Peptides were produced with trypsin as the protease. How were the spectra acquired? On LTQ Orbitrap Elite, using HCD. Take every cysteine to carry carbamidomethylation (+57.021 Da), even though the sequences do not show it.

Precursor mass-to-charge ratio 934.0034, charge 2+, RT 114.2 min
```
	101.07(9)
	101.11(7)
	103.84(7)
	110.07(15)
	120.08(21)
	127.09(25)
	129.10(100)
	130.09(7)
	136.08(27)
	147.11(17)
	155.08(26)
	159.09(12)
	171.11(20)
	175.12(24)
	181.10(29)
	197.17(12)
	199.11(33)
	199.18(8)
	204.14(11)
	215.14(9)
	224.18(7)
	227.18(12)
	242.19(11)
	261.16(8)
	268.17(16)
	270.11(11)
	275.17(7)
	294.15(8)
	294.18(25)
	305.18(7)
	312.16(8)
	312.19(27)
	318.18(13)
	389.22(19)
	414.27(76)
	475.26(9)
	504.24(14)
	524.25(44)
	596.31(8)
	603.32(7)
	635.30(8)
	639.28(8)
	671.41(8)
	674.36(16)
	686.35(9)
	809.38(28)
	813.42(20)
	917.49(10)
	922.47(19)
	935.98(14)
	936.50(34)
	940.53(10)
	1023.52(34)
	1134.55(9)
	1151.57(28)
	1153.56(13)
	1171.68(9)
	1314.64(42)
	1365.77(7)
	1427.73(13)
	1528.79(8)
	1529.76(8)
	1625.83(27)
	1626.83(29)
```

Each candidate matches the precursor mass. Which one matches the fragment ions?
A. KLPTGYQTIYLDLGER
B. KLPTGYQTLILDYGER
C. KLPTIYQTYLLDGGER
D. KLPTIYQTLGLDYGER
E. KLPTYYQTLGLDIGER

Select D (KLPTIYQTLGLDYGER).

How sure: very strong, 99%
Explained peaks: Q immonium = 101.07; a1 = 101.11; Y immonium = 136.08; y1 = 175.12; b2-H2O = 224.18; b2 = 242.19; int(LPT-H2O) = 294.18; int(LPT) = 312.19; int(PTIY) = 475.26; y4 = 524.25; int(PTIYQ) = 603.32; y5 = 639.28; y7 = 809.38; y14^2 = 813.42; y8 = 922.47; y9 = 1023.52; y10-NH3 = 1134.55; y10 = 1151.57; y11 = 1314.64; y12 = 1427.73; y13 = 1528.79; y14 = 1625.83; y14 M+1 = 1626.83